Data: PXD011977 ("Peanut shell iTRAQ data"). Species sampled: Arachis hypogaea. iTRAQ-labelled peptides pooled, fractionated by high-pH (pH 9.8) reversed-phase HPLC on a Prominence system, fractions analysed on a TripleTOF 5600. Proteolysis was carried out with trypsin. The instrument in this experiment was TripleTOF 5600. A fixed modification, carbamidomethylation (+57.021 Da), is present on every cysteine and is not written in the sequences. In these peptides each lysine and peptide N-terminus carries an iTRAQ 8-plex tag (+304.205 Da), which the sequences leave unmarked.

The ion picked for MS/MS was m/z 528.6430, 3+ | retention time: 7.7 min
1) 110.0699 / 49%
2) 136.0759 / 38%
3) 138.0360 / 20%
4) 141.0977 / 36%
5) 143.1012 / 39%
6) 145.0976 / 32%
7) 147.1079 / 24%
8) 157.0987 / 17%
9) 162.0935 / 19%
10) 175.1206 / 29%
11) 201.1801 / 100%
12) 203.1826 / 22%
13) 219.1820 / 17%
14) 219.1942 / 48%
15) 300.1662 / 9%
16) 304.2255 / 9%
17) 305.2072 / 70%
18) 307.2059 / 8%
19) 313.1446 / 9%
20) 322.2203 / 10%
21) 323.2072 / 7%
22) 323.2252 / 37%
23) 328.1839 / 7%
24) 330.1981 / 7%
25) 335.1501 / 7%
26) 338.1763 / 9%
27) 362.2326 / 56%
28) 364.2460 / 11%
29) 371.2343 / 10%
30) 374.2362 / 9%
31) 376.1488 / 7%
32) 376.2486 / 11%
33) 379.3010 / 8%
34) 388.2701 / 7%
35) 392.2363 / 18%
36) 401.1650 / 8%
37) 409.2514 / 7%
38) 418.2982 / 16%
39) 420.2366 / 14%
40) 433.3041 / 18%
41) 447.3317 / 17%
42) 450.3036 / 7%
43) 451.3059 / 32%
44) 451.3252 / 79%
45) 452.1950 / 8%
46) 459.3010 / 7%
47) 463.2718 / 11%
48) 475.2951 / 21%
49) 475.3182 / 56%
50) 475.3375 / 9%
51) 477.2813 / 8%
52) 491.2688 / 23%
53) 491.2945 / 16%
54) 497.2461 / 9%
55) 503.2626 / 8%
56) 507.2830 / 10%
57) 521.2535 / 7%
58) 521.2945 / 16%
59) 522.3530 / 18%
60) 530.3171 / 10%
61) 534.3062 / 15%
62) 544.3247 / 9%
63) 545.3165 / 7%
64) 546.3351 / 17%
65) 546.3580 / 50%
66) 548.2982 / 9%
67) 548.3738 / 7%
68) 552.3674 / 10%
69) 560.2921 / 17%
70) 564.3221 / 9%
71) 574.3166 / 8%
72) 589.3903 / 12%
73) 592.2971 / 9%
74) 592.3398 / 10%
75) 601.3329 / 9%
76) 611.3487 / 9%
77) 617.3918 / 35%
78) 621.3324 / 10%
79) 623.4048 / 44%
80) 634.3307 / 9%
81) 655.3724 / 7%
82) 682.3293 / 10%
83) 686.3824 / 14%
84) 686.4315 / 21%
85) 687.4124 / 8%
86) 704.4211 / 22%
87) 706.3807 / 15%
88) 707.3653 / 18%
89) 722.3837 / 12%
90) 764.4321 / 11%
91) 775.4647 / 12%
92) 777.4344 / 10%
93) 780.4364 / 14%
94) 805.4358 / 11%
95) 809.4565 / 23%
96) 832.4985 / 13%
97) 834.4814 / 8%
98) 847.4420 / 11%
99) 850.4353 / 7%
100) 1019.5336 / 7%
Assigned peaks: 451.3252 (y1 +K), 522.3530 (y2 +A), 623.4048 (y3 +T), 809.4565 (y5 +GE), 362.2326 (b1 +G), 475.3182 (b2 +L), 546.3580 (b3 +A), 617.3918 (b4 +A), 704.4211 (b5 +S), 775.4647 (b6 +A), 832.4985 (b7 +G), 433.3041 (y1-H2O), 447.3317 (a2)
Sequence: GLAASAGETAK (0.99)
Explained intensity: 24%
Cleavages seen: 10 of 10
Source protein: Seed biotin-containing protein SBP65 (Ahy_A08g039893, A0A445BXM6)
Organism: Arachis hypogaea
Neutral mass: 1582.907 Da